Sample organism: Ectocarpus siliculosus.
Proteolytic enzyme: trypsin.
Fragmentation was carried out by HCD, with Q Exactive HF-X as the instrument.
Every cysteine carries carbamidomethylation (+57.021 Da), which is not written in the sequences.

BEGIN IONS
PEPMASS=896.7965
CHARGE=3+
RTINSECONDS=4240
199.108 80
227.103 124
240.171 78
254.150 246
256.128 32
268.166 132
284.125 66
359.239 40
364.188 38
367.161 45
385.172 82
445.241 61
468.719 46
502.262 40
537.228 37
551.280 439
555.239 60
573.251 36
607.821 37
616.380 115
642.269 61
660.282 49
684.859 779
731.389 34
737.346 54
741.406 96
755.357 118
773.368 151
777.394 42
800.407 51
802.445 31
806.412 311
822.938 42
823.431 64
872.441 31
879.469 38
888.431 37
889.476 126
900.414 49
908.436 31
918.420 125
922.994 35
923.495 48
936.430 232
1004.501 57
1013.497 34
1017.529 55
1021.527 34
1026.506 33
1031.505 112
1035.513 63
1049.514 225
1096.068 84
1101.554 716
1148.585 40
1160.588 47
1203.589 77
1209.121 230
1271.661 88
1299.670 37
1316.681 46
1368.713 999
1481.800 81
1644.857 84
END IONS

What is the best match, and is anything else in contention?
ATVPEGTSTSIYIPGLPDSADKEAIR (very high)

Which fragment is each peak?
1368.713 (y13), 684.859 (y13^2+), 1101.554 (y10), 551.280 (y10^2+), 806.412 (y23^3+), 254.150 (b3-H2O), 1209.121 (y23^2+), 268.166 (int(IPG)), 889.476 (y8), 227.103 (int(PE)), 616.380 (y5), 741.406 (y14^2+), 1271.661 (y12), 1096.068 (y21^2+), 1644.857 (y15), 385.172 (int(PEGT)), 1481.800 (y14), 199.108 (int(PE-CO)), 284.125 (int(PEG)), 445.241 (y8^2+), 1004.501 (y9), 923.495 (y17^2+ iso1), 1160.588 (y22^2+), 822.938 (y15^2+), 359.239 (y3), 364.188 (int(SIY)), 879.469 (y16^2+), 607.821 (y11^2+), 573.251 (int(PEGTST)), 922.994 (y17^2+), 1026.506 (b11-H2O), 802.445 (y7), 872.441 (y8-NH3)